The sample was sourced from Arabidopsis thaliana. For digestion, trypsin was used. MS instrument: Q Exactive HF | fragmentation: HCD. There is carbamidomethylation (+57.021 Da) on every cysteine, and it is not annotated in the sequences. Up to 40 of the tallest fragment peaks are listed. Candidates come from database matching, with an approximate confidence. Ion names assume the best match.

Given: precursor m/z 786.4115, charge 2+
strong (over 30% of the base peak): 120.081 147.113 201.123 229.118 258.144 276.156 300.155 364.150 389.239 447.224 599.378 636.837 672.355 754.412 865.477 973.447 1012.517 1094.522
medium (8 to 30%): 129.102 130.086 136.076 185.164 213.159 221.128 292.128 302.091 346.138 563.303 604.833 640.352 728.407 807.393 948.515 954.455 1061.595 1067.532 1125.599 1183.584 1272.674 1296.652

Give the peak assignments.
imm. F: 120.081
y1-18: 129.102
y1-17: 130.086
y1: 147.113
a2: 201.123
b2: 229.118
y2-18: 258.144
y2: 276.156
b3: 300.155
y3: 389.239
b4: 447.224
y9^2+: 563.303
y5: 599.378
y10^2+: 636.837
y11-64^2+: 640.352
y11^2+: 672.355
prec-64^2+: 754.412
y7: 865.477
y8-64: 948.515
b8: 973.447
y8: 1012.517
y9-64: 1061.595
y9: 1125.599
b10: 1183.584
y10: 1272.674

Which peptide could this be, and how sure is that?
DIAFLM[Oxidation]HEPLLEK (very strong)

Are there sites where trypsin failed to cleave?
Missed sites: 0.

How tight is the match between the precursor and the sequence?
Compared with the calculated m/z (786.4105), the error amounts to +1.2 ppm.

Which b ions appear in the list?
b2, b3, b4, b8 and b10.

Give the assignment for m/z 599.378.
You are looking at y5 at m/z 599.378, which corresponds to the last 5 residues (PLLEK), charge 1+.